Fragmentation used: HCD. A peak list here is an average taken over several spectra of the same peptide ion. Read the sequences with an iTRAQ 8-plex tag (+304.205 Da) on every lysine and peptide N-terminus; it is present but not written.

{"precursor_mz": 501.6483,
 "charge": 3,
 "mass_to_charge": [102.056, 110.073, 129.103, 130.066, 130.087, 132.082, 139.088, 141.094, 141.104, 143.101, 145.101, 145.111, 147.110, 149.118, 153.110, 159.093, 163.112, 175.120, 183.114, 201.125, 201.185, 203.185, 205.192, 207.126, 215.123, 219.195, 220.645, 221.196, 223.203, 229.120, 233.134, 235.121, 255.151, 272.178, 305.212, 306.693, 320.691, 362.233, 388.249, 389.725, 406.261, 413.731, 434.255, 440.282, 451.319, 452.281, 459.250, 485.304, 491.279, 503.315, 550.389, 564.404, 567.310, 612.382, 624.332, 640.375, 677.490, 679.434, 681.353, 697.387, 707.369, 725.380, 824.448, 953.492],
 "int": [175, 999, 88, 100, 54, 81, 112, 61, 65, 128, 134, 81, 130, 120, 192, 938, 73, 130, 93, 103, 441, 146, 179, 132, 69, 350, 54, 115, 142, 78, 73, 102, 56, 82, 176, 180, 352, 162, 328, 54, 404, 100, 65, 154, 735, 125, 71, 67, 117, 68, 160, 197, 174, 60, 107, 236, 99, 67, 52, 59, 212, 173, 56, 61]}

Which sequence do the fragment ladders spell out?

The neutral mass calculated from the precursor m/z 501.6483 and charge 3+ is 1501.923 Da.

The y-ion series, read from the C-terminus, with a start of 19.018 (water plus a proton):
y1 451.319: +432.301 = K(+304.21)
y2 564.404: +113.085 = L/I
y3 677.490: +113.086 = L/I
Gap from the last y ion to MH+: 825.44 = an unresolved gap

Take a proton (1.007) as the start and read the b series from the N-terminus:
b1 406.261: +405.254 = T with the terminal +304.21
b2 503.315: +97.054 = P
b3 640.375: +137.060 = H

Across the two ladders, b 640.375 to the complement of y 677.490: 186.07 = W

Sequence matched: TPHWLIK (theoretical mass 1501.923 Da). Telling L from I takes more than these masses.

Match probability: 99%
Assignments: 110.073 [imm H], 159.093 [imm W], 305.212 [whole tag], 320.691 [b3++], 406.261 [b1], 413.731 [b4++], 451.319 [y1], 485.304 [b2-H2O], 503.315 [b2], 564.404 [y2], 612.382 [a3], 640.375 [b3], 677.490 [y3]